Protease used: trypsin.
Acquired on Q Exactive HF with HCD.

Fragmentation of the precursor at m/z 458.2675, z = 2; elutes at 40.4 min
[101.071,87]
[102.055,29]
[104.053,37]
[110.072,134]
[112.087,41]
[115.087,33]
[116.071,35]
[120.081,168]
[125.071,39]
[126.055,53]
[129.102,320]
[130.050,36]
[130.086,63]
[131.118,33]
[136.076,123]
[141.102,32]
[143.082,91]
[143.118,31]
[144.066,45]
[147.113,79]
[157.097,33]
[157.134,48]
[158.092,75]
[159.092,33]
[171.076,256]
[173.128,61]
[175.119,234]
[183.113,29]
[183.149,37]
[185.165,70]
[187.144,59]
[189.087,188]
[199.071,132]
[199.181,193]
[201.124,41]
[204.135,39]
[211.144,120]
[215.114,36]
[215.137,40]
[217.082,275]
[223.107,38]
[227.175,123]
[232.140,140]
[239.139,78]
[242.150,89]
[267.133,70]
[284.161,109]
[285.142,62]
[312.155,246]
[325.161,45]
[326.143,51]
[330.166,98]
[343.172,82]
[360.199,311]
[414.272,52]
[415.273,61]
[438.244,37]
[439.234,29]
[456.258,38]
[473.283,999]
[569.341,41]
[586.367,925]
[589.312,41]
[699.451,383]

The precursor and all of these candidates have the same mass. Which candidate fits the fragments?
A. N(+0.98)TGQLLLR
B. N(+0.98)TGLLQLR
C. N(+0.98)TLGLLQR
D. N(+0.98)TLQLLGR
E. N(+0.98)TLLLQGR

N(+0.98)TLLLQGR, choice E. Matches among the b and y ions: 3 for A, 3 for B, 5 for C, 6 for D and 8 for E.

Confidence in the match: 0.98
Marked peaks: 101.07 is immonium Q, 112.09 is immonium R-NH3, 158.09 is y1-NH3, 175.12 is y1, 187.14 is int TL-CO, 189.09 is a2, 199.07 is b2-H2O, 199.18 is int LL-CO, 215.11 is y2-NH3, 215.14 is int TL, 217.08 is b2, 227.18 is int LL, 232.14 is y2, 242.15 is int LQ, 312.16 is b3-H2O, 330.17 is b3, 343.17 is y3-NH3, 360.20 is y3, 456.26 is y4-NH3, 473.28 is y4, 569.34 is y5-NH3, 586.37 is y5, 699.45 is y6